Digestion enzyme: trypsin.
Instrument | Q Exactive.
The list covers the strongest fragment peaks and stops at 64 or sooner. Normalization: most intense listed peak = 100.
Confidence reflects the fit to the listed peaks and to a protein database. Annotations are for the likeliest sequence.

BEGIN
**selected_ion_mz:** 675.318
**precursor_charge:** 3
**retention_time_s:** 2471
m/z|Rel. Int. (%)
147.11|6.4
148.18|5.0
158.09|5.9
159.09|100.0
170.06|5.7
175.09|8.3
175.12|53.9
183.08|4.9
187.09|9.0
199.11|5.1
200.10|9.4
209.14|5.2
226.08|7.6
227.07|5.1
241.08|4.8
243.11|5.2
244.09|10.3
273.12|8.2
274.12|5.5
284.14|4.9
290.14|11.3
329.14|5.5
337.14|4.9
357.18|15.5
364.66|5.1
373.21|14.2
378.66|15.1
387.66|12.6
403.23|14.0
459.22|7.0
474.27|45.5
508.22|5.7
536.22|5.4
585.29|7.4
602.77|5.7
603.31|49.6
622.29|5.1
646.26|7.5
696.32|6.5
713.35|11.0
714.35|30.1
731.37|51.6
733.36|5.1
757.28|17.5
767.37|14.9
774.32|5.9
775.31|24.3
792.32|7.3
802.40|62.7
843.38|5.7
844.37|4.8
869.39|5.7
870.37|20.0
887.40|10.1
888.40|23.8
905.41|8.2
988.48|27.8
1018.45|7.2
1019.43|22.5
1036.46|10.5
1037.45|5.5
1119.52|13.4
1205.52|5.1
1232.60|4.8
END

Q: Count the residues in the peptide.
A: The peptide is 16 residues long.

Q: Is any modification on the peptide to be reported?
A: No.

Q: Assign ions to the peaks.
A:
175.12	y1 +R
290.14	y2 +D
403.23	y3 +L
474.27	y4 +A
603.31	y5 +E
731.37	y6 +Q
802.40	y7 +A
988.48	y8 +W
1119.52	y9 +M
1232.60	y10 +L
244.09	b2 +QD
792.32	b6
905.41	b7 +L
1036.46	b8 +M
158.09	y1-NH3
273.12	y2-NH3
585.29	y5-H2O
713.35	y6-H2O
714.35	y6-NH3
357.18	y6-H2O++
226.08	b2-H2O
227.07	b2-NH3
536.22	b4-H2O
337.14	b5-H2O++
774.32	b6-H2O
775.31	b6-NH3
387.66	b6-H2O++
887.40	b7-H2O
888.40	b7-NH3
1018.45	b8-H2O
1019.43	b8-NH3
1205.52	b9-NH3
602.77	b9-H2O++
200.10	internal-AQ
329.14	internal-AQE
159.09	immonium W

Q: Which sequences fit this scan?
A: QDFYHTLMWAQEALDR (prob. 99%)

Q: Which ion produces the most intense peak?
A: The ion observed at m/z 159.09 is immonium W. It represents the immonium ion of tryptophan.